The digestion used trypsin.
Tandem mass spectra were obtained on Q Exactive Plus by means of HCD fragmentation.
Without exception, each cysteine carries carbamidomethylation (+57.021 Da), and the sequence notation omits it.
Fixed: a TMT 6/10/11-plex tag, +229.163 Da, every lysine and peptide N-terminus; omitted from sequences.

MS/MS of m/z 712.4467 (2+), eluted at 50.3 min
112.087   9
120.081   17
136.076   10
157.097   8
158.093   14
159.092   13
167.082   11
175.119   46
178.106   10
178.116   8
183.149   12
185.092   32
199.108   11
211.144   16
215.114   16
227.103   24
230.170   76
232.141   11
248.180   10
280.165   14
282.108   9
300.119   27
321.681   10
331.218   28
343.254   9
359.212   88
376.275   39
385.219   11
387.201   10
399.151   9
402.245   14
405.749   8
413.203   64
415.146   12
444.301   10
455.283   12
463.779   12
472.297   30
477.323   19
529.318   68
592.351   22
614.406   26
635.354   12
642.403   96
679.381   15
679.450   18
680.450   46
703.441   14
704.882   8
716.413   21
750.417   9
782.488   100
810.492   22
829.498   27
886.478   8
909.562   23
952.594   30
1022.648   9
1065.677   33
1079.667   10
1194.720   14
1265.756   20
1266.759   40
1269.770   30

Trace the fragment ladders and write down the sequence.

At charge 2+, a precursor m/z of 712.4467 gives a neutral mass of 1422.879 Da.

The y ladder begins at 19.018 (water plus a proton) and is read from the C-terminus:
y1 175.119: +156.101 = R
y2 232.141: +57.022 = G
y4 402.245: +170.104 = a gap that may be A + V, or G + L/I (this step gives no order)
y ion 782.488: +380.243 = a stretch of undetermined residues
y ion 952.594: +170.106 = a gap that may be A + V, or G + L/I (this step gives no order)
y ion 1065.677: +113.083 = L/I
Last y -> MH+ (whole peptide): 358.21 = E with the terminal +229.16

From a start of one proton (1.007), the b ions read from the N-terminal end:
b1 359.212: +358.205 = E with the terminal +229.16
b2 472.297: +113.085 = L/I
b3 529.318: +57.021 = G
b4 642.403: +113.085 = L/I
b6 810.492: +168.089 = a gap that may be A + P (this step gives no order)
b7 909.562: +99.070 = V
b8 1022.648: +113.086 = L/I
b9 1079.667: +57.019 = G
Last b ion to MH+ minus water: 326.21 = a stretch of undetermined residues

The complement of y 232.141 lies 113.09 from b 1079.667: L/I

What the steps support is ELGL<gap 168.089>VLGLGR; they leave the rest open. L is written for L/I.

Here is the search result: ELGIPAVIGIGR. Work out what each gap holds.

168.089: PA, 168.090 by calculation
The peptide's calculated mass is 1422.876 Da.

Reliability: confident
Fragment ions: 112.087 R-NH3 immonium; 158.093 y(1)-NH3+; 175.119 y(1)+; 183.149 int. IP-CO; 211.144 int. IP; 215.114 y(2)-NH3+; 230.170 tag ion; 232.141 y(2)+; 331.218 a(1)+; 359.212 b(1)+; 385.219 y(4)-NH3+; 402.245 y(4)+; 444.301 a(2)+; 472.297 b(2)+; 529.318 b(3)+; 614.406 a(4)+; 642.403 b(4)+; 703.441 precursor-H2O++; 782.488 y(8)+; 810.492 b(6)+; 909.562 b(7)+; 952.594 y(10)+; 1022.648 b(8)+; 1065.677 y(11)+; 1079.667 b(9)+